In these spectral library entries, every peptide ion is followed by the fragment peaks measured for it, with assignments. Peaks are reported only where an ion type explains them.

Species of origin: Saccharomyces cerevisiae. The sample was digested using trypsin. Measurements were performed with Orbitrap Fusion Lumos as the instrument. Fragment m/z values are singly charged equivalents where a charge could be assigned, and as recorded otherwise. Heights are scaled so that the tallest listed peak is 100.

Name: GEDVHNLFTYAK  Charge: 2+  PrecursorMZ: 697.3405
	[187.071,22] (b2)
	[200.139,9] (y2-18)
	[201.123,10] (y2-17)
	[218.150,32] (y2)
	[237.135,9] (internal VH)
	[302.099,45] (b3)
	[352.162,10] (internal DVH)
	[381.214,15] (y3)
	[482.262,13] (y4)
	[510.231,14] (a5)
	[538.227,19] (b5)
	[546.798,11] (y9(2+))
	[604.312,8] (y10(2+))
	[629.329,19] (y5)
	[652.270,15] (b6)
	[688.339,7] (p-18(2+))
	[737.359,7] (a7)
	[742.415,15] (y6)
	[765.355,27] (b7)
	[856.458,54] (y7)
	[912.423,16] (b8)
	[993.517,100] (y8)
	[995.459,26] (b9-18)
	[1013.472,22] (b9)
	[1158.524,11] (b10-18)
	[1176.539,10] (b10)
	[1207.615,7] (y10)
	[1247.573,8] (b11)
	[1393.678,71] (p)
Probability: 0.99

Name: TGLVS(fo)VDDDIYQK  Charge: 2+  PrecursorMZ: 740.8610
	[257.161,8] (y2-18)
	[258.145,16] (y2-17)
	[272.161,80] (b3)
	[275.172,13] (y2)
	[292.130,11] (internal YQ)
	[343.234,8] (a4)
	[346.089,8] (internal DDD)
	[371.230,6] (b4)
	[438.235,42] (y3)
	[459.174,5] (internal DDDI)
	[551.320,16] (y4)
	[666.347,13] (y5)
	[781.375,14] (y6)
	[896.401,37] (y7)
	[995.469,18] (y8)
	[1092.485,41] (y9-18)
	[1110.497,100] (y9)
	[1209.565,70] (y10)
Probability: 0.90

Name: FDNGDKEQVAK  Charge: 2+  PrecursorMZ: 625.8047
	[200.140,18] (y2-18)
	[218.150,69] (y2)
	[228.134,12] (internal QV)
	[235.108,33] (a2)
	[263.103,42] (b2)
	[287.099,8] (internal DNG)
	[317.218,12] (y3)
	[437.736,11] (y8(2+))
	[445.278,10] (y4)
	[543.266,10] (y10-18(2+))
	[549.195,9] (b5)
	[552.272,44] (y10(2+))
	[574.321,13] (y5)
	[616.796,13] (p-18(2+))
	[702.415,20] (y6)
	[788.327,12] (b7-18)
	[817.439,15] (y7)
	[874.464,40] (y8)
	[934.390,30] (b8)
	[988.507,100] (y9)
	[1033.466,17] (b9)
	[1103.533,13] (y10)
Probability: 0.99

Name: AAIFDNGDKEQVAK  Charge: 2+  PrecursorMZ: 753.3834
	[200.139,8] (y2-18)
	[201.123,3] (y2-17)
	[218.150,24] (y2)
	[228.134,4] (internal QV)
	[235.107,3] (internal FD-28)
	[256.166,28] (b3)
	[263.103,4] (internal FD)
	[317.219,7] (y3)
	[357.177,4] (internal EQV)
	[376.188,4] (internal IFD)
	[428.252,4] (y4-17)
	[445.277,9] (y4)
	[552.271,9] (y10(2+))
	[574.321,8] (y5)
	[617.292,6] (y11-17(2+))
	[702.416,11] (y6)
	[717.867,6] (y13(2+))
	[744.874,4] (p-17(2+))
	[787.324,6] (b8-17)
	[804.354,3] (b8)
	[817.444,6] (y7)
	[874.464,17] (y8)
	[971.481,6] (y9-17)
	[988.507,41] (y9)
	[1043.487,3] (b10-18)
	[1061.491,6] (b10)
	[1085.524,4] (y10-18)
	[1086.507,12] (y10-17)
	[1103.535,43] (y10)
	[1189.549,13] (b11)
	[1232.590,4] (y11-18)
	[1233.578,12] (y11-17)
	[1250.603,100] (y11)
	[1288.620,7] (b12)
	[1345.666,5] (y12-18)
	[1363.688,28] (y12)
	[1505.757,61] (p)
Probability: 0.99

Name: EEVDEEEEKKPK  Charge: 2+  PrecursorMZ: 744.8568
	[215.102,3] (internal VD)
	[226.155,8] (y2-18)
	[231.098,13] (a2)
	[241.082,8] (b2-18)
	[244.165,29] (y2)
	[245.077,4] (internal DE)
	[259.092,26] (b2)
	[340.150,5] (b3-18)
	[344.147,3] (internal EVD)
	[354.252,3] (y3-18)
	[372.261,14] (y3)
	[374.119,3] (internal DEE)
	[388.133,4] (internal EEE)
	[455.176,6] (b4-18)
	[473.188,3] (b4)
	[500.357,6] (y4)
	[508.765,4] (y8(2+))
	[566.282,10] (y9(2+))
	[584.220,3] (b5-18)
	[606.808,5] (y10-18(2+))
	[615.815,19] (y10(2+))
	[671.331,4] (y11-18(2+))
	[680.336,5] (y11(2+))
	[713.262,3] (b6-18)
	[758.441,5] (y6)
	[887.485,9] (y7)
	[1016.524,12] (y8)
	[1131.553,26] (y9)
	[1227.535,9] (b10-18)
	[1230.624,7] (y10)
	[1245.548,12] (b10)
	[1488.708,100] (p)
Probability: 0.99